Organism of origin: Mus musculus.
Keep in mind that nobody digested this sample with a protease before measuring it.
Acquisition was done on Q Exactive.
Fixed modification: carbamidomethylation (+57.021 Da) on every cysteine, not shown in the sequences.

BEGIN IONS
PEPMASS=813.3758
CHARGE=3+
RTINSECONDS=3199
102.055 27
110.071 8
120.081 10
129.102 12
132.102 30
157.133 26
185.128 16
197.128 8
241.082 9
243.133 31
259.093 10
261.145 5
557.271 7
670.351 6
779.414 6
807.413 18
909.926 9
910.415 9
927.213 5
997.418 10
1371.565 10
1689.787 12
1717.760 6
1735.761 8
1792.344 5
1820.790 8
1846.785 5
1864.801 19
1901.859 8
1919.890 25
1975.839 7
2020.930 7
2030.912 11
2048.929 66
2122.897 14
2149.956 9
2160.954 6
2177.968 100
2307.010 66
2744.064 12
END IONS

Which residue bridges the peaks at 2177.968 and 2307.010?
gap=129.042; residue=glutamate (E); residue mass=129.043

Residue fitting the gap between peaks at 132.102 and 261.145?
The gap is 129.043, which matches glutamate (E), residue mass 129.043.

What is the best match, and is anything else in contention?
ALEGWLHPEDRGQAEETEEEL (prob. 99%)

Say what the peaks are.
102.06 -> E immonium, 110.07 -> H immonium, 132.10 -> y1, 157.13 -> a2, 185.13 -> b2, 241.08 -> internal EE-H2O, 243.13 -> y2-H2O, 259.09 -> internal EE, 261.15 -> y2, 557.27 -> b5, 670.35 -> b6, 779.41 -> a7, 807.41 -> b7, 909.93 -> b16^2, 1689.79 -> b15, 1864.80 -> y16-NH3, 1901.86 -> b17-H2O, 1919.89 -> b17, 2020.93 -> a18, 2030.91 -> b18-H2O, 2048.93 -> b18, 2160.95 -> b19-NH3, 2177.97 -> b19, 2307.01 -> b20

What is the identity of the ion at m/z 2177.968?
That peak, m/z 2177.968, is b19: the first 19 residues (ALEGWLHPEDRGQAEETEE), charge 1+.

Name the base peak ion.
m/z 2177.968 is due to b19, that is, the first 19 residues (ALEGWLHPEDRGQAEETEE), charge 1+.